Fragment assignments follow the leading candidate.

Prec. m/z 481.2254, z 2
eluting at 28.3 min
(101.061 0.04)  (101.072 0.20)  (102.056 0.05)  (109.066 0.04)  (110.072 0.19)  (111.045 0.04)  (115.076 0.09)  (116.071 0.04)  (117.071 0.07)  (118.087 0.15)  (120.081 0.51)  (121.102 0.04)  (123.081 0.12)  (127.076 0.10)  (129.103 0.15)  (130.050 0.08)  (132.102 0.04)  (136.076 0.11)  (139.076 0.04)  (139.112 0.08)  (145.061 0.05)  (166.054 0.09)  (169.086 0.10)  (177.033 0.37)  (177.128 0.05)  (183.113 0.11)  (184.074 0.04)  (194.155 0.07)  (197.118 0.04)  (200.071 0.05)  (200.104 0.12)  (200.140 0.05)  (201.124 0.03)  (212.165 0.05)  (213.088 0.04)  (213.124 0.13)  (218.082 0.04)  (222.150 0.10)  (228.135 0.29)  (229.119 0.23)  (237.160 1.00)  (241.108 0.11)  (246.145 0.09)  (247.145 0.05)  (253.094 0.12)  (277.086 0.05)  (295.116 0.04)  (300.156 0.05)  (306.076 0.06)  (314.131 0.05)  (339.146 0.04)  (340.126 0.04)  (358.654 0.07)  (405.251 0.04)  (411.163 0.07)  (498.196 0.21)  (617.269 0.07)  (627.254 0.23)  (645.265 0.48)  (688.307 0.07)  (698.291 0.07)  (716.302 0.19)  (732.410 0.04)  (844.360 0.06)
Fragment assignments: imm. F at 120.081, b6 at 645.265, y2-18 at 228.135, y2-17 at 229.119, b6-18 at 627.254, b5 at 498.196, imm. Q at 101.072, imm. H at 110.072, b7 at 716.302, y1 at 118.087, b2 at 253.094, y2 at 246.145, b7^2+ at 358.654, a6 at 617.269, b7-18 at 698.291, a7 at 688.307, b4 at 411.163, b8 at 844.360, b6-18^2+ at 314.131, y3-17 at 300.156, b3 at 340.126
Leading candidate: HDSASFAQV
Confidence: 0.99
Mods: none | Elemental formula: C41H60N12O15 | Calculated mass: 960.4301 Da | Matched intensity: 46% | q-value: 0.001 | Order not shown by the fragments: H1-D2

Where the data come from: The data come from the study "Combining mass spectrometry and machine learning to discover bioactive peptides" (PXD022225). Biological source: Mus musculus. Sample conditions: material: brain; strain: C57BL/KS; genotype: Lepr db/+; health: lean control; time: age 15 weeks. Protease digestion: not performed. The data were collected using HCD fragmentation.